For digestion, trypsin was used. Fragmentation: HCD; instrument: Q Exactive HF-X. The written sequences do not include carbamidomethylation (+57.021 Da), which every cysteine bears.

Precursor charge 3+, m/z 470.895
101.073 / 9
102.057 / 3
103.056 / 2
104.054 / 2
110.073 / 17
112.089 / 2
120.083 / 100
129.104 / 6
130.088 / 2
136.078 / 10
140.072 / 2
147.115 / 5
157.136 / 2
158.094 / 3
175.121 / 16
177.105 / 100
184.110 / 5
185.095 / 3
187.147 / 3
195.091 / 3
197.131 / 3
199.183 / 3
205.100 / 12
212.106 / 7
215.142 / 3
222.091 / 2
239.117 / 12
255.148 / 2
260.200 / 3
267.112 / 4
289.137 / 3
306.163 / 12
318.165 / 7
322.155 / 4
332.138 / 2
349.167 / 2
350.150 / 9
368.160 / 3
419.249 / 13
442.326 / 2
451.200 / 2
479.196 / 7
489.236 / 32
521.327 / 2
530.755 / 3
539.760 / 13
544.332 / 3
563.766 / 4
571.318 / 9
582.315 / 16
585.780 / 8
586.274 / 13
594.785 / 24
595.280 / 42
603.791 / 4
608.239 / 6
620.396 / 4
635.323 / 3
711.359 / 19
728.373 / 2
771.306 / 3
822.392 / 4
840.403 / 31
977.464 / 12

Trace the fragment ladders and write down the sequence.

Given a precursor m/z of 470.895 and a charge of 3+, the neutral mass equals 1409.663 Da.

y series, read from the C-terminus, beginning at water plus a proton (19.018):
y1 175.121: +156.103 = R
y2 306.163: +131.042 = M
y3 419.249: +113.086 = L/I
y4 582.315: +163.066 = Y
y5 711.359: +129.044 = E
y6 840.403: +129.044 = E
y7 977.464: +137.061 = H
Beyond the last y ion, up to the whole peptide (MH+): 433.21 = a gap, left open

Reading, N- to C-terminus: [433.21 Da]HEEYLMR (unresolved stretches are given as masses). Any L could be I.

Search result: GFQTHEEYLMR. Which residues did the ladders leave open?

433.21 Da is GFQT, whose residues add up to 433.196.
The whole peptide comes to 1409.640 Da, against 1409.663 measured.

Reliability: 0.99
Labelled peaks:
101.073,Q immonium
102.057,E immonium
104.054,M immonium
110.073,H immonium
112.089,R-NH3 immonium
120.083,F immonium
136.078,Y immonium
158.094,y1-NH3
175.121,y1
177.105,a2
205.100,b2
239.117,int. TH
267.112,int. HE
289.137,y2-NH3
306.163,y2
350.150,int. THE-H2O
368.160,int. THE
419.249,y3
489.236,y7^2+
530.755,y8-H2O^2+
539.760,y8^2+
582.315,y4
594.785,y9-H2O^2+
595.280,y9-NH3^2+
603.791,y9^2+
711.359,y5
822.392,y6-H2O
840.403,y6
977.464,y7